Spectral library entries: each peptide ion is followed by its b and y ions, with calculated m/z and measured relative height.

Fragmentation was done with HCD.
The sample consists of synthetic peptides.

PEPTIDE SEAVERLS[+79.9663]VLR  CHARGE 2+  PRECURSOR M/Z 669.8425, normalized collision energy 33
* 175.12 [1.000] [y1]
* 217.08 [0.860] [b2]
* 288.12 [0.660] [b3]
* 288.20 [0.170] [y2]
* 387.19 [0.110] [b4]
* 387.27 [0.230] [y3]
* 561.81 [0.080] [y9^2]
* 672.33 [0.220] [b6]
* 952.50 [0.070] [y7]

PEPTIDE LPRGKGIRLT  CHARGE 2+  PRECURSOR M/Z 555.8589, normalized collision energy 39
* 120.07 [0.130] [y1]
* 211.14 [0.070] [b2]
* 233.15 [0.060] [y2]
* 305.20 [0.030] [b6^2]
* 361.74 [0.050] [b7^2]
* 367.25 [0.150] [b3]
* 372.74 [0.020] [y7^2]
* 389.25 [0.050] [y3]
* 424.27 [0.030] [b4]
* 439.79 [1.000] [b8^2]
* 450.79 [0.190] [y8^2]
* 496.33 [0.170] [b9^2]
* 499.32 [0.370] [y9^2]
* 502.33 [0.030] [y4]
* 552.36 [0.080] [b5]
* 559.36 [0.170] [y5]
* 609.38 [0.150] [b6]
* 687.45 [0.110] [y6]
* 722.47 [0.150] [b7]
* 744.47 [0.570] [y7]
* 900.57 [0.030] [y8]

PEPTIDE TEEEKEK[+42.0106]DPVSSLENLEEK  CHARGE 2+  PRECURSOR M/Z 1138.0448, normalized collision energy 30
* 147.11 [0.060] [y1]
* 231.10 [0.160] [b2]
* 276.16 [0.190] [y2]
* 360.14 [0.150] [b3]
* 405.20 [0.130] [y3]
* 489.18 [0.190] [b4]
* 518.28 [0.090] [y4]
* 617.28 [0.130] [b5]
* 632.33 [0.250] [y5]
* 746.32 [0.300] [b6]
* 761.37 [0.180] [y6]
* 822.39 [0.020] [b14^2]
* 874.45 [0.080] [y7]
* 893.96 [0.160] [y15^2]
* 916.43 [0.290] [b7]
* 935.95 [0.020] [b16^2]
* 958.48 [0.030] [y16^2]
* 961.48 [0.150] [y8]
* 1023.00 [0.110] [y17^2]
* 1031.45 [0.800] [b8]
* 1048.52 [0.310] [y9]
* 1227.57 [0.220] [b10]
* 1244.64 [1.000] [y11]
* 1314.61 [0.060] [b11]
* 1359.66 [0.220] [y12]
* 1514.72 [0.030] [b13]
* 1529.77 [0.110] [y13]
* 1643.76 [0.030] [b14]
* 1658.81 [0.080] [y14]

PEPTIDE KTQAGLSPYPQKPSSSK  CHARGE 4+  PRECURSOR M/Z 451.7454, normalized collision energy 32
* 147.11 [0.080] [y1]
* 215.13 [0.010] [b4^2]
* 230.15 [0.020] [b2]
* 243.64 [0.030] [b5^2]
* 253.13 [0.060] [y5^2]
* 286.83 [0.030] [y8^3]
* 317.18 [0.010] [y6^2]
* 321.18 [0.040] [y3]
* 341.18 [0.020] [y9^3]
* 343.70 [0.060] [b7^2]
* 358.21 [0.080] [b3]
* 373.53 [0.090] [y10^3]
* 381.21 [0.020] [y7^2]
* 392.22 [0.010] [b8^2]
* 402.54 [0.010] [y11^3]
* 408.21 [0.050] [y4]
* 429.25 [0.060] [b4]
* 429.74 [1.000] [y8^2]
* 486.27 [0.300] [b5]
* 505.26 [0.440] [y5]
* 511.27 [0.190] [y9^2]
* 559.80 [0.150] [y10^2]
* 599.35 [0.260] [b6]
* 603.31 [0.130] [y11^2]
* 633.36 [0.170] [y6]
* 686.38 [0.110] [b7]
* 688.36 [0.010] [y13^2]
* 761.42 [0.060] [y7]
* 858.47 [0.410] [y8]
* 1021.53 [0.030] [y9]

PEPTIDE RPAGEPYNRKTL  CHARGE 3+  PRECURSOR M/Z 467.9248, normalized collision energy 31
* 132.10 [0.090] [y1]
* 233.15 [0.080] [y2]
* 254.16 [0.060] [b2]
* 304.66 [0.050] [b6^2]
* 325.20 [0.050] [b3]
* 382.22 [0.360] [b4]
* 446.26 [0.360] [y7^2]
* 511.26 [1.000] [b5]
* 517.35 [0.040] [y4]
* 521.26 [0.060] [b9^2]
* 585.31 [0.350] [b10^2]
* 608.32 [0.040] [b6]
* 623.33 [0.050] [y11^2]
* 631.39 [0.350] [y5]
* 635.84 [0.090] [b11^2]
* 771.38 [0.030] [b7]
* 794.45 [0.270] [y6]
* 891.50 [0.210] [y7]

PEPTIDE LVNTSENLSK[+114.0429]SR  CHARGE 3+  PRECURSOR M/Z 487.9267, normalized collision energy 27
* 175.12 [0.050] [y1]
* 213.16 [0.350] [b2]
* 262.15 [0.200] [y2]
* 296.16 [0.050] [y4^2]
* 327.20 [0.050] [b3]
* 352.71 [0.040] [y5^2]
* 409.73 [0.030] [y6^2]
* 428.25 [0.030] [b4]
* 474.25 [0.030] [y7^2]
* 504.29 [0.260] [y3]
* 515.28 [0.010] [b5]
* 517.76 [0.140] [y8^2]
* 568.29 [0.230] [y9^2]
* 591.32 [1.000] [y4]
* 625.31 [0.480] [y10^2]
* 644.33 [0.040] [b6]
* 674.84 [0.130] [y11^2]
* 704.40 [0.210] [y5]
* 758.37 [0.110] [b7]
* 818.45 [0.240] [y6]
* 871.45 [0.010] [b8]
* 947.49 [0.140] [y7]
* 1034.52 [0.270] [y8]
* 1135.57 [0.030] [y9]

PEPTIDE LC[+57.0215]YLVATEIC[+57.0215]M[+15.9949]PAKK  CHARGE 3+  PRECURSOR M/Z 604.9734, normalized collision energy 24
* 147.11 [0.020] [y1]
* 274.12 [0.320] [b2]
* 432.23 [0.020] [y7^2]
* 437.19 [0.080] [b3]
* 443.30 [0.020] [y4]
* 547.27 [0.040] [y9^2]
* 550.27 [0.030] [b4]
* 582.79 [0.120] [y10^2]
* 590.33 [0.010] [y5]
* 632.33 [0.180] [y11^2]
* 649.34 [0.020] [b5]
* 688.87 [0.220] [y12^2]
* 750.36 [0.050] [y6]
* 770.40 [1.000] [y13^2]
* 850.41 [0.260] [y14^2]
* 863.45 [0.030] [y7]
* 992.49 [0.020] [y8]
* 1093.54 [0.030] [y9]
* 1164.58 [0.030] [y10]
* 1263.64 [0.010] [y11]

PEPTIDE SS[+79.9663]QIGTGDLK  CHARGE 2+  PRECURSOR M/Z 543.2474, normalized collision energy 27
* 147.11 [0.100] [y1]
* 255.04 [0.030] [b2]
* 260.20 [0.430] [y2]
* 352.20 [0.010] [y7^2]
* 375.22 [0.020] [y3]
* 383.10 [0.030] [b3]
* 416.23 [0.010] [y8^2]
* 432.25 [0.080] [y4]
* 496.18 [0.010] [b4]
* 533.29 [0.080] [y5]
* 590.31 [1.000] [y6]
* 703.40 [0.410] [y7]
* 831.46 [0.040] [y8]

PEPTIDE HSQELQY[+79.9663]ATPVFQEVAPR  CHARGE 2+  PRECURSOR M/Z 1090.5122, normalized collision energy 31
* 175.12 [0.170] [y1]
* 225.10 [0.240] [b2]
* 272.17 [0.280] [y2]
* 343.21 [0.210] [y3]
* 353.16 [0.100] [b3]
* 442.28 [0.080] [y4]
* 482.20 [0.290] [b4]
* 571.32 [0.090] [y5]
* 595.28 [0.240] [b5]
* 699.38 [0.070] [y6]
* 723.34 [0.180] [b6]
* 846.45 [0.230] [y7]
* 966.37 [0.070] [b7]
* 1037.41 [0.170] [b8]
* 1042.57 [1.000] [y9]
* 1138.46 [0.170] [b9]
* 1143.62 [0.330] [y10]
* 1214.65 [0.330] [y11]
* 1457.68 [0.220] [y12]
* 1698.83 [0.100] [y14]

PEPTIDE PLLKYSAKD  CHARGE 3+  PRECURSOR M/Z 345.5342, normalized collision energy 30
* 134.04 [0.420] [y1]
* 211.14 [1.000] [b2]
* 262.14 [0.700] [y2]
* 308.20 [0.120] [b5^2]
* 324.23 [0.210] [b3]
* 333.18 [0.290] [y3]
* 356.19 [0.230] [y6^2]
* 412.73 [0.180] [y7^2]
* 420.21 [0.700] [y4]
* 469.27 [0.160] [y8^2]
* 583.27 [0.500] [y5]
* 711.37 [0.480] [y6]
* 824.45 [0.160] [y7]

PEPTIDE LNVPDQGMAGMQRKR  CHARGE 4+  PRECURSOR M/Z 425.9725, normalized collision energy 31
* 175.12 [0.190] [y1]
* 228.13 [0.530] [b2]
* 282.83 [0.020] [y7^3]
* 303.21 [0.030] [y2]
* 327.20 [0.210] [b3]
* 359.71 [0.020] [y5^2]
* 388.22 [0.300] [y6^2]
* 423.74 [1.000] [y7^2]
* 458.90 [0.190] [y12^3]
* 489.26 [0.280] [y8^2]
* 517.77 [0.920] [y9^2]
* 539.28 [0.040] [b5]
* 581.80 [0.170] [y10^2]
* 639.31 [0.120] [y11^2]
* 687.84 [0.110] [y12^2]
* 724.36 [0.050] [b7]